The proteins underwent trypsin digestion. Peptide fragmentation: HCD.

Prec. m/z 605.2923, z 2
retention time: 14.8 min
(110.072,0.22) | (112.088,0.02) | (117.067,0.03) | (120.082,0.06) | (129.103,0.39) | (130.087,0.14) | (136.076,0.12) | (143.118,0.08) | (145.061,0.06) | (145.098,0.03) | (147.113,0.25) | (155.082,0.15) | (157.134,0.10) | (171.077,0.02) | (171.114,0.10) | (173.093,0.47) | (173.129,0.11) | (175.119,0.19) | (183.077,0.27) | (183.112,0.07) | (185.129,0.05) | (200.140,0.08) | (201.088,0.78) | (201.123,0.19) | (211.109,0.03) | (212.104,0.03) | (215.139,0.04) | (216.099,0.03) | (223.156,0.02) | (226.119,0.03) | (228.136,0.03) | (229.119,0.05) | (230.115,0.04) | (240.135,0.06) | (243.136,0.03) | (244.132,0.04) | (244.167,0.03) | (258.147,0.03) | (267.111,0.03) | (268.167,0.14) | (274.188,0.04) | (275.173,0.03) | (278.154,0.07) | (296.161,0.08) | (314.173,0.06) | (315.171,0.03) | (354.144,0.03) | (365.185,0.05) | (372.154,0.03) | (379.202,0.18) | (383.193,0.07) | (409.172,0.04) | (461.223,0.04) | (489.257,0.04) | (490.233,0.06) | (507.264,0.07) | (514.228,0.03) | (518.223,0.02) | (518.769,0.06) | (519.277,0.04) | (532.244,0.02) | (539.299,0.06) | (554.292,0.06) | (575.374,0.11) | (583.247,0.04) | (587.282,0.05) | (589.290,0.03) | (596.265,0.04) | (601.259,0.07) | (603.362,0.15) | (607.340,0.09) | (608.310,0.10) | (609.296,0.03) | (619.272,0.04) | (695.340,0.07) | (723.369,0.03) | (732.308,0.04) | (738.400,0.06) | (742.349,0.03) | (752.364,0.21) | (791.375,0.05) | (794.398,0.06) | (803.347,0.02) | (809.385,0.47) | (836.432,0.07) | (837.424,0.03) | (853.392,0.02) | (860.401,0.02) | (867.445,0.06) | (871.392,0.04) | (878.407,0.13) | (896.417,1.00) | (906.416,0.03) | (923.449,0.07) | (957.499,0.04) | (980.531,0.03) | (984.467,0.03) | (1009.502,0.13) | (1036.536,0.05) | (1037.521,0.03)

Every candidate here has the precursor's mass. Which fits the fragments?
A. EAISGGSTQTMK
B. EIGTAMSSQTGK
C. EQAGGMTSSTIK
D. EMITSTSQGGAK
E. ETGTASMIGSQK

Answer: A
Matched b and y ion counts: 12 for A, 3 for B, 1 for C, 3 for D and 3 for E.

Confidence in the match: 99%
Fragment annotation: SG-CO internal = 117.067, y1-H2O = 129.103, y1-NH3 = 130.087, SG internal = 145.061, y1 = 147.113, AI-CO internal = 157.134, a2 = 173.093, IS-CO internal = 173.129, b2-H2O = 183.077, IS-H2O internal = 183.112, AI internal = 185.129, b2 = 201.088, IS internal = 201.123, TQ-H2O internal = 212.104, TQ internal = 230.115, ISG-H2O internal = 240.135, ISG internal = 258.147, y2 = 278.154, b3-H2O = 296.161, b3 = 314.173, y3 = 379.202, b4-H2O = 383.193, y4-NH3 = 490.233, y4 = 507.264, y5 = 608.310, y6 = 695.340, y7 = 752.364, y8-H2O = 791.375, y8 = 809.385, y9-H2O = 878.407, y9 = 896.417, y10 = 1009.502